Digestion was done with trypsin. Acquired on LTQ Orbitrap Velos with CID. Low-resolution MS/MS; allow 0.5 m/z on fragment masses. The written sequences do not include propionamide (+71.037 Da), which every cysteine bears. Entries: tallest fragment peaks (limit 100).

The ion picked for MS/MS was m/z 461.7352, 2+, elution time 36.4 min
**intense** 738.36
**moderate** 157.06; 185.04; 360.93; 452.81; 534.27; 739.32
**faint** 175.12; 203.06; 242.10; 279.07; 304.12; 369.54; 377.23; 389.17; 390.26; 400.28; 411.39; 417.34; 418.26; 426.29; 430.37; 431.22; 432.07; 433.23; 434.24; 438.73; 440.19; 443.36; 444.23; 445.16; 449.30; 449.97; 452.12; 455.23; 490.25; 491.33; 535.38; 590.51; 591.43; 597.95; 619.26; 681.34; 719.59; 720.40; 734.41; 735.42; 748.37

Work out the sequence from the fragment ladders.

For the precursor at m/z 461.7352 in charge state 2+, the neutral mass is 921.456 Da.

y fragments, read from the C-terminus, starting with one water and one proton (19.018):
y1 175.12: +156.10 = R
y2 304.12: +129.00 = E
y3 433.23: +129.11 = E
y4 534.27: +101.04 = T
y5 681.34: +147.07 = F
y6 738.36: +57.02 = G
From the final y ion to the full peptide (MH+): 184.10 = perhaps A + L/I, or P + S (order unknown)

b series | from N-terminus | start H+ (1.007):
b2 185.04: +184.03 = perhaps A + L/I, or P + S (order unknown)
b3 242.10: +57.06 = G
b4 389.17: +147.07 = F
b5 490.25: +101.08 = T
MH+ less water exceeds the last b ion by 414.20, corresponding to a gap, not read here

That gives (184.03 Da)GFTEER; these steps do not settle the rest.

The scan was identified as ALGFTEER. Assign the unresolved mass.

184.03 = AL (calculated 184.121)
Its calculated mass is 921.456 Da, and the precursor gives 921.456.

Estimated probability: 0.99
Annotated peaks: 738.36 is y6+, 452.81 is parent-H2O++, 534.27 is y4+, 185.04 is b2+, 360.93 is y6-H2O++, 739.32 is y6+ 13C, 157.06 is y1-H2O+ or a2+, 389.17 is b4+, 681.34 is y5+, 433.23 is y3+, 426.29 is y7++, 242.10 is b3+, 304.12 is y2+, 490.25 is b5+, 175.12 is y1+, 535.38 is y4+ 13C, 390.26 is b4+ 13C, 434.24 is y3+ 13C